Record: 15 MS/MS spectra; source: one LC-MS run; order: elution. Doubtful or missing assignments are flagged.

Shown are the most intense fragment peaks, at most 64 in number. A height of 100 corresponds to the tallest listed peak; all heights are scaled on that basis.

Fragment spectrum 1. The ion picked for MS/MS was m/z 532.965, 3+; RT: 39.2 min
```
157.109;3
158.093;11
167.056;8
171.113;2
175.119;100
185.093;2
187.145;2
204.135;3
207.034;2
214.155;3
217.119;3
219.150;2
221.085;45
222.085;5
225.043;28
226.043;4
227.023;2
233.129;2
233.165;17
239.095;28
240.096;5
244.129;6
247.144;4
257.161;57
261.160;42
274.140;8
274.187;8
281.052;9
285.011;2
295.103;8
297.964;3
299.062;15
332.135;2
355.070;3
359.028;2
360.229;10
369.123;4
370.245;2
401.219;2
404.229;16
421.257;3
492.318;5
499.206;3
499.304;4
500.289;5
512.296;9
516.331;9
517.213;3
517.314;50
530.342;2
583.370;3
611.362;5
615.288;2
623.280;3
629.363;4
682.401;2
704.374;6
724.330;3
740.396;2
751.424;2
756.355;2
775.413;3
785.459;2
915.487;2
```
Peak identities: -
Likeliest peptide: no peptide assigned

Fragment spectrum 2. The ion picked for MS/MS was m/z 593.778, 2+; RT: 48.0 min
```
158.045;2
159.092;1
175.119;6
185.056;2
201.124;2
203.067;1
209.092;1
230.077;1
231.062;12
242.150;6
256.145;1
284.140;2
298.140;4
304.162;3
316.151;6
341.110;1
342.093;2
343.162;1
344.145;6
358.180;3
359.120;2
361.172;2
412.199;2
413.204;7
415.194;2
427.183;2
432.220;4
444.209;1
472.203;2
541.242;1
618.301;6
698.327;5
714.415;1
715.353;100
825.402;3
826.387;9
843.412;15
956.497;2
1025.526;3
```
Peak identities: y1+ = 175.119; y2+ = 304.162; y3+ = 432.220; y4+ = 618.301; y5+ = 715.353; y5++ = 358.180; y6+ = 843.412; y7+ = 956.497; b2+ = 231.062; b3+ = 344.145; b4+ = 472.203; y3-NH3+ = 415.194; y5-NH3+ = 698.327; y6-H2O+ = 825.402; y6-NH3+ = 826.387; y6-H2O++ = 413.204; a2+ = 203.067; a3+ = 316.151; a4+ = 444.209; IQ internal = 242.150; PW-CO internal = 256.145; PW internal = 284.140; QPW internal = 412.199; PWQE internal = 541.242; W immonium = 159.092
Likeliest peptide: N(+0.98)DIQPWQER
Estimated probability: 98%
PTMs: deamidation on N1

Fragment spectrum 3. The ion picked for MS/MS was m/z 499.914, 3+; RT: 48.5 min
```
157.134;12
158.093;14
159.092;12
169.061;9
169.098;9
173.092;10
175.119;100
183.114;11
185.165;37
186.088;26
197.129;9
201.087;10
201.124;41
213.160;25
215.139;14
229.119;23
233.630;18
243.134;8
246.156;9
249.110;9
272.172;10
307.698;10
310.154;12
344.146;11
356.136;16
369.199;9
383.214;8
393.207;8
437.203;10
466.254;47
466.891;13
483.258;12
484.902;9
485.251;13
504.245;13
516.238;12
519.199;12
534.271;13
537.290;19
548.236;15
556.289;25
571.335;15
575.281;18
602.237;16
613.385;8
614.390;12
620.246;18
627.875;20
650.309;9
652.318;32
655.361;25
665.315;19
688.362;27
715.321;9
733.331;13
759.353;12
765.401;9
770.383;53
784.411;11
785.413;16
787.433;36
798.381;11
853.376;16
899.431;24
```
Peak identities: y1+ = 175.119; y3+ = 369.199; y4+ = 466.254; y4++ = 233.630; y5+ = 537.290; y6+ = 652.318; y7+ = 765.401; b2+ = 356.136; b3+ = 519.199; b4+ = 620.246; b5+ = 733.331; y1-NH3+ = 158.093; b4-H2O+ = 602.237; b5-H2O+ = 715.321; W immonium = 159.092
Likeliest peptide: W(+31.99)HYTIIDAPGHR
Estimated probability: 85%
PTMs: dioxidation on W1

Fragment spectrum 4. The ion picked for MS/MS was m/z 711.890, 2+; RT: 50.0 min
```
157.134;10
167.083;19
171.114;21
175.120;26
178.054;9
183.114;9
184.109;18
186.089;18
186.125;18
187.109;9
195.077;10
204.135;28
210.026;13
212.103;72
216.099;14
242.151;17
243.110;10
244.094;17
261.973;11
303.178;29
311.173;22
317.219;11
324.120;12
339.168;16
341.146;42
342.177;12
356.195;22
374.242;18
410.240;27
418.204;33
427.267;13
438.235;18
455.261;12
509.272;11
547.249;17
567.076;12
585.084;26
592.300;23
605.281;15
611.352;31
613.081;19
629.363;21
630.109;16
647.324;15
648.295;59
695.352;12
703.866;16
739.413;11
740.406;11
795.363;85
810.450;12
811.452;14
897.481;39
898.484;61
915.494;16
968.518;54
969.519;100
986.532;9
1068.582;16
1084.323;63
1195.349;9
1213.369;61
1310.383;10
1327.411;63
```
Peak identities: -
Likeliest peptide: unknown

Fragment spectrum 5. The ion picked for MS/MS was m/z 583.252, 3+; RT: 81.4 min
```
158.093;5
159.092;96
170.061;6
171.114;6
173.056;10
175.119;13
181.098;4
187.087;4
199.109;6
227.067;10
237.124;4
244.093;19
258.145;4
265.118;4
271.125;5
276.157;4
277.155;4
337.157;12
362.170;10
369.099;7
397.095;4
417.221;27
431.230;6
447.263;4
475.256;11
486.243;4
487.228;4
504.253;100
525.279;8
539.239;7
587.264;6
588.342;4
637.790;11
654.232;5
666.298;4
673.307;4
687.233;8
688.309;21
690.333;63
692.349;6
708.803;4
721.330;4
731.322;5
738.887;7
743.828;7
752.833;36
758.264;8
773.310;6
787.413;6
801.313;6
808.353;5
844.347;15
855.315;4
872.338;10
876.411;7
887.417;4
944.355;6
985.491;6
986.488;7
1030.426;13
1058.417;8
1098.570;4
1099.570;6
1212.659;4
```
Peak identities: -
Likeliest peptide: no peptide assigned

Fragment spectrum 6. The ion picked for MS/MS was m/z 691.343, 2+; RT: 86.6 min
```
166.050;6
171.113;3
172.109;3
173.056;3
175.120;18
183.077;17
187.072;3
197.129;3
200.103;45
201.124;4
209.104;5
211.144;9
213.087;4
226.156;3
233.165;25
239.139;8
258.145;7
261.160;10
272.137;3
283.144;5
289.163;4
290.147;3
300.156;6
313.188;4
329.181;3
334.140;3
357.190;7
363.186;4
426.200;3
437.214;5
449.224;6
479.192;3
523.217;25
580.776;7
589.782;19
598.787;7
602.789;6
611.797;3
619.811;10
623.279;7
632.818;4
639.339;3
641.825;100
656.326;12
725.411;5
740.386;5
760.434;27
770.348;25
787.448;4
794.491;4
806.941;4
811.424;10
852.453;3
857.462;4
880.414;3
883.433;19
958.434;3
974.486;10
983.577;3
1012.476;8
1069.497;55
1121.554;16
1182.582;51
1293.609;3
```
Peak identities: y1+ = 175.120; y2+ = 290.147; y3+ = 437.214; y4+ = 623.279; y5+ = 770.348; y6+ = 883.433; y7+ = 1012.476; y8+ = 1069.497; y9+ = 1182.582; b2+ = 200.103; b3+ = 313.188; y2-H2O+ = 272.137; y10-NH3+ = 1293.609; b2-NH3+ = 183.077; a2+ = 172.109; LGE internal = 300.156
Likeliest peptide: AQLGEIFE(+57.02)FDR
Estimated probability: 90%
PTMs: carbamidomethylation on E8

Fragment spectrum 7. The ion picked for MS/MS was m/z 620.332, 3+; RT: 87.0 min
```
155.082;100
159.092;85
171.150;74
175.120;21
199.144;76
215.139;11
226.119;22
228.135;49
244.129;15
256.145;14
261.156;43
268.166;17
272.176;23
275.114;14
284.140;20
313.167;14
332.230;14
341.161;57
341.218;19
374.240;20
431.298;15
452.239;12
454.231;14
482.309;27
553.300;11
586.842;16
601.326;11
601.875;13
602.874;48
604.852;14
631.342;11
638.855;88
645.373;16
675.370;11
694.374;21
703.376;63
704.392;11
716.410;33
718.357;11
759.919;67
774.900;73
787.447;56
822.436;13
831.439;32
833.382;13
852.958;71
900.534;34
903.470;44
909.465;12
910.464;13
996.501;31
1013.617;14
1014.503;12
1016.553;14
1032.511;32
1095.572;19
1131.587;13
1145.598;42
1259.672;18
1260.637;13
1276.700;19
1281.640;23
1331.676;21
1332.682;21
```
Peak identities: y2+ = 261.156; y3+ = 374.240; y9+ = 910.464; y12+ = 1276.700; y12++ = 638.855; y13++ = 703.376; y14++ = 759.919; y15++ = 852.958; y16+++ = 601.326; b2+ = 155.082; b3+ = 341.161; y2-NH3+ = 244.129; y12-NH3+ = 1259.672; y13-H2O++ = 694.374; a3+ = 313.167; W immonium = 159.092
Likeliest peptide: GPWLEPLRGPN(-17.03)GLDLNK
Estimated probability: 35%

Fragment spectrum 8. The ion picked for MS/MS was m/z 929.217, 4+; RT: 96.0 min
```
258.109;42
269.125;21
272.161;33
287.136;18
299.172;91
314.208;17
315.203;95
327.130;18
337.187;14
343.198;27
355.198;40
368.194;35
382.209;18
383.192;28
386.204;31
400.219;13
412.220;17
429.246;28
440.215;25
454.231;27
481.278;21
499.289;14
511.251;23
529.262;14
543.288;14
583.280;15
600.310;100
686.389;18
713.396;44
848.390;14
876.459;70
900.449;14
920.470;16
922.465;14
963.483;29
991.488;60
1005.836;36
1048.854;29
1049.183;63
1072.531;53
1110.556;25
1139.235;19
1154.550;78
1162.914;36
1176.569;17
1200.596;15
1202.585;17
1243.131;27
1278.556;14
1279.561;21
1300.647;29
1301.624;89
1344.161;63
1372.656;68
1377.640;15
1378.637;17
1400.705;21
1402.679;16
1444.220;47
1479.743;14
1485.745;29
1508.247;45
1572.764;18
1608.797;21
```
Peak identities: y3+ = 315.203; y4+ = 429.246; y5+ = 543.288; y6+ = 600.310; y7+ = 713.396; y8+ = 876.459; y9+ = 991.488; y10+ = 1154.550; y11+ = 1301.624; y12+ = 1372.656; y13+ = 1485.745; y16++ = 920.470; y21++ = 1243.131; y23++ = 1344.161; y24++ = 1400.705; y25++ = 1444.220; y26++ = 1479.743; y27++ = 1508.247; y27+++ = 1005.836; y28++ = 1572.764; y28+++ = 1048.854; y29+++ = 1072.531; y31+++ = 1139.235; y32+++ = 1162.914; b3+ = 299.172; b4+ = 386.204; b5+ = 499.289; b14+ = 1300.647; y4-NH3+ = 412.220; y6-NH3+ = 583.280; b4-H2O+ = 368.194; b5-H2O+ = 481.278; AEG internal = 258.109; QAS-H2O internal = 269.125; ASL internal = 272.161; QAS internal = 287.136; PEK-H2O internal = 337.187; ASLA internal = 343.198; PEK internal = 355.198; QASL internal = 400.219; PEKLAF internal = 686.389; y28+++ iso1 = 1049.183
Likeliest peptide: VQASLAEGASLSDAW(+31.99)SRIPEKLAFYDYIGNNPAK
Estimated probability: 80%

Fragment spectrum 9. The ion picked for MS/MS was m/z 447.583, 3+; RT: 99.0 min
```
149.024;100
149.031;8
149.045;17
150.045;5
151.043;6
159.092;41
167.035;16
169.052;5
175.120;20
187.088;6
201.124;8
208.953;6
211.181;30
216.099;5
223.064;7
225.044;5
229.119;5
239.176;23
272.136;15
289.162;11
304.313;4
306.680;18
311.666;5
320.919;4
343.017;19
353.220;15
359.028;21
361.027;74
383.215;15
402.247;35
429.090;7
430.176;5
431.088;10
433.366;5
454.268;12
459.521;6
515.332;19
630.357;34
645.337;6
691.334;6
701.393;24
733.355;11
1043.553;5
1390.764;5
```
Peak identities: y1+ = 175.120; y2+ = 289.162; y3+ = 402.247; y4+ = 515.332; y5+ = 630.357; y6+ = 701.393; b2+ = 239.176; b3+ = 353.220; b4+ = 454.268; y2-NH3+ = 272.136; y5-H2O++ = 306.680; a2+ = 211.181; DI-CO internal = 201.124; NT internal = 216.099; DI internal = 229.119; W immonium = 159.092
Likeliest peptide: (+26.02)-VLNTWADIINR
Estimated probability: 85%
PTMs: an acetaldehyde adduct on the N-terminus

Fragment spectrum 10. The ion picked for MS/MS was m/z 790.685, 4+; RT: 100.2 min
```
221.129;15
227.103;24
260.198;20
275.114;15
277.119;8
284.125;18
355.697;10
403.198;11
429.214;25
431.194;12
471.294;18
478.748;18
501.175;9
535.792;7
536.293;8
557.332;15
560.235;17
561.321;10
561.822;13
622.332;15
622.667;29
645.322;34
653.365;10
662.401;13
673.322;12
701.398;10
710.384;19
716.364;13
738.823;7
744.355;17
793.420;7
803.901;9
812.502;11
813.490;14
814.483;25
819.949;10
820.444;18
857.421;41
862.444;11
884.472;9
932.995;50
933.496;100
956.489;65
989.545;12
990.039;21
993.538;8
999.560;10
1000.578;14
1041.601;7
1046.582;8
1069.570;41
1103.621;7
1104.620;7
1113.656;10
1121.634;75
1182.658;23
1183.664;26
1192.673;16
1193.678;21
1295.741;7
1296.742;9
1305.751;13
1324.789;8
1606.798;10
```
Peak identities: y2+ = 260.198; y5+ = 557.332; y7+ = 812.502; y10+ = 1121.634; y10++ = 561.321; y11+ = 1192.673; y12+ = 1305.751; y15++ = 819.949; y16++ = 884.472; y17++ = 932.995; y17+++ = 622.332; y18++ = 989.545; b6+ = 653.365; b7+ = 710.384; b7++ = 355.697; b8+ = 857.421; b8++ = 429.214; b9+ = 956.489; b9++ = 478.748; b10+ = 1069.570; b11+ = 1182.658; b12+ = 1295.741; y10-H2O+ = 1103.621; b8-CH4SO+ = 793.420; PE internal = 227.103; FE internal = 277.119; PEG internal = 284.125; PEGF internal = 431.194; PEGFE internal = 560.235; PEGFEL internal = 673.322; y10++ iso1 = 561.822; y17+++ iso1 = 622.667; y15++ iso1 = 820.444; y17++ iso1 = 933.496; y18++ iso1 = 990.039; y10-H2O+ iso1 = 1104.620; b11+ iso1 = 1183.664; y11+ iso1 = 1193.678; b12+ iso1 = 1296.742
Likeliest peptide: (+26.02)-KGDLNVGM(+15.99)VLILPEGFELAPPDRVPAEIK
Estimated probability: 25%

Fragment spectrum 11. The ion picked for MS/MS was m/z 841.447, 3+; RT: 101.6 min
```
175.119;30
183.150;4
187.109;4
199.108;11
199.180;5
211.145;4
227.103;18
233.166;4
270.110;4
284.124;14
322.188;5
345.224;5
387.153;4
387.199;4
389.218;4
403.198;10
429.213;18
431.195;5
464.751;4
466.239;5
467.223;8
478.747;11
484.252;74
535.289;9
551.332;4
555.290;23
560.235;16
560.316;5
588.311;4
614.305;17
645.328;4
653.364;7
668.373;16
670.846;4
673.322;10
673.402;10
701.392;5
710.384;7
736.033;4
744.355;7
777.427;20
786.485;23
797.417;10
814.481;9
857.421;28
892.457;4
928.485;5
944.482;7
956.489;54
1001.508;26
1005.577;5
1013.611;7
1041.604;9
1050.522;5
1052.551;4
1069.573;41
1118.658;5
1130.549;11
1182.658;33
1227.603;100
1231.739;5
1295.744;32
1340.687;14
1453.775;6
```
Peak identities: y1+ = 175.119; y3+ = 387.199; y4+ = 484.252; y5+ = 555.290; y6+ = 668.373; y7+ = 797.417; y8+ = 944.482; y9+ = 1001.508; y10+ = 1130.549; y11+ = 1227.603; y11++ = 614.305; y12+ = 1340.687; y12++ = 670.846; y13+ = 1453.775; b6+ = 653.364; b7+ = 710.384; b8+ = 857.421; b8++ = 429.213; b9+ = 956.489; b9++ = 478.747; b10+ = 1069.573; b10++ = 535.289; b11+ = 1182.658; b12+ = 1295.744; y4-H2O+ = 466.239; y4-NH3+ = 467.223; b10-CH4SO+ = 1005.577; b10-NH3+ = 1052.551; b11-CH4SO+ = 1118.658; b12-CH4SO+ = 1231.739; LP-CO internal = 183.150; PE-CO internal = 199.108; LP internal = 211.145; PE internal = 227.103; PEG internal = 284.124; PEGF internal = 431.195; PEGFE internal = 560.235; PEGFEL internal = 673.322
Likeliest peptide: (+26.02)-KGDLNVGM(+15.99)VLILPEGFELAPPDR
Estimated probability: 45%

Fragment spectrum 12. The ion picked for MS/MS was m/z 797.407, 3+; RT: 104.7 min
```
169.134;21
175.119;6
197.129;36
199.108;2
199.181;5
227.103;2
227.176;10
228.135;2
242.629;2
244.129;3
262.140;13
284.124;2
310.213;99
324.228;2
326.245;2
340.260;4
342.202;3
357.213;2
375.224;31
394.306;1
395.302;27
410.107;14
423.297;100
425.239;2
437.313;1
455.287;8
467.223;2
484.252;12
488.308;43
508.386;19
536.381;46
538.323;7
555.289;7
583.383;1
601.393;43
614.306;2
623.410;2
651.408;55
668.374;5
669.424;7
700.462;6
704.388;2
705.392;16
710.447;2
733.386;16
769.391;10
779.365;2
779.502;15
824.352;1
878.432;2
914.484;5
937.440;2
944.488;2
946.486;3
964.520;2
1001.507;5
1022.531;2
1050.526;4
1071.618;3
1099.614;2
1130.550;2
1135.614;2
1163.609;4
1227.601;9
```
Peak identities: y1+ = 175.119; y4+ = 484.252; y4++ = 242.629; y5+ = 555.289; y6+ = 668.374; y8+ = 944.488; y9+ = 1001.507; y10+ = 1130.550; y11+ = 1227.601; y11++ = 614.306; b8+ = 824.352; b9+ = 937.440; b10+ = 1050.526; b11+ = 1163.609; y4-NH3+ = 467.223; b11-CH4SO+ = 1099.614; a10+ = 1022.531; a11+ = 1135.614
Likeliest peptide: GDLNVGM(+15.99)VLILPEGFELAPPDR, carrying a sodium ion in place of a proton (+21.982 Da) at an undetermined site
Estimated probability: 40%

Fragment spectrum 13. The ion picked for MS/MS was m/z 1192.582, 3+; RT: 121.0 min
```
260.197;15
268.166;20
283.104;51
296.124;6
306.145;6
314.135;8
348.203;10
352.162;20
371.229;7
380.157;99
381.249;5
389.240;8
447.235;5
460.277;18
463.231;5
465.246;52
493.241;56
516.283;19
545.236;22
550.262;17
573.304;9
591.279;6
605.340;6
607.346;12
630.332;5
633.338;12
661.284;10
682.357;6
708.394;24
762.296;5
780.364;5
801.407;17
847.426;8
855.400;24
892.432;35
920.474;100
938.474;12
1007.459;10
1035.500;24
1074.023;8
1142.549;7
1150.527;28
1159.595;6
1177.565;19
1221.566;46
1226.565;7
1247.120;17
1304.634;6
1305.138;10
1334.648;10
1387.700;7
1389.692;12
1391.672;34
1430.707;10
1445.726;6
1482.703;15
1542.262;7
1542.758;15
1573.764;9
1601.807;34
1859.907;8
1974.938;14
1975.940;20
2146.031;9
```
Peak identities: y2+ = 260.197; y3+ = 389.240; y4+ = 460.277; y5+ = 607.346; y6+ = 708.394; y8+ = 920.474; y9+ = 1035.500; y10+ = 1150.527; y11+ = 1221.566; y12+ = 1334.648; y13+ = 1391.672; y15+ = 1601.807; y15++ = 801.407; b19+ = 1859.907; b20+ = 1974.938; y3-H2O+ = 371.229; GPL internal = 268.166; PDT-H2O internal = 296.124; PDT internal = 314.135; PLGL internal = 381.249; PDTFAE internal = 661.284; b20+ iso1 = 1975.940
Likeliest peptide: VN(+0.98)GGPLGEGLDKLYPGGSFDPLGLADDPDTFAELK
Estimated probability: 70%

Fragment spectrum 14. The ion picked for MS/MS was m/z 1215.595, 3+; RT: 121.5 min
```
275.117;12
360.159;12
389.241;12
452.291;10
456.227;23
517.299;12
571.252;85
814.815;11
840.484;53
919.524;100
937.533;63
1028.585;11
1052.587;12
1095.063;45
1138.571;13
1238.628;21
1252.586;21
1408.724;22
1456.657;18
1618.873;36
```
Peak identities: y3+ = 389.241; y4+ = 517.299; y7+ = 840.484; y8+ = 937.533; y11+ = 1238.628; y13+ = 1408.724; y15+ = 1618.873; y21++ = 1095.063; b13+ = 1456.657; y8-H2O+ = 919.524; PFD internal = 360.159; PLGLA internal = 452.291; PGGPF internal = 456.227; PGGPFD internal = 571.252
Likeliest peptide: FDSSVFDGLDPLYPGGPFDPLGLADDPE(-18.01)VLQELK
Estimated probability: 35%

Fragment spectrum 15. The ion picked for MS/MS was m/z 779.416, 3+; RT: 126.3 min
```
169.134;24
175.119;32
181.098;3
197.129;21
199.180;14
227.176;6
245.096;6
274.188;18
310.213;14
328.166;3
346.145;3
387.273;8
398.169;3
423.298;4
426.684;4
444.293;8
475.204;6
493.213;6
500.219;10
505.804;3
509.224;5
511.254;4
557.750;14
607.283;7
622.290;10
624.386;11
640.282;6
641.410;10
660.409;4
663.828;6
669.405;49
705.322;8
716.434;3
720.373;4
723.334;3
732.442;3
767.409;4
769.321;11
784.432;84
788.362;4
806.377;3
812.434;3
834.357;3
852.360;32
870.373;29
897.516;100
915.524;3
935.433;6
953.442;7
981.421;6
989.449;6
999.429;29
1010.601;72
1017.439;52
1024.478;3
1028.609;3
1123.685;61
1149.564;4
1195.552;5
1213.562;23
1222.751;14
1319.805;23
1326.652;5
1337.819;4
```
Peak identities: -
Likeliest peptide: unidentified

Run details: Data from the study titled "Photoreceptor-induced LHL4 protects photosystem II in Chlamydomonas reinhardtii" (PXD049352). The sample analysed here came from Chlamydomonas reinhardtii. The study examines how the LHC-like protein LHL4, induced by UV-B and blue light photoreceptor signalling in Chlamydomonas reinhardtii, protects photosystem II under light stress. Crosslinking mass spectrometry was applied to LHL4-containing blue native gel bands from thylakoids to map its interaction with monomeric photosystem II core complexes. Mildly lysed cells crosslinked with DMTMM, thylakoids purified and separated by BN-PAGE; LHL4 bands excised, re-crosslinked, in-gel digested; 180 min LC gradient, Orbitrap Exploris 480, stepped HCD, charge 3-8. Proteolytic enzyme: trypsin. Tandem mass spectra were obtained on Orbitrap Exploris 480.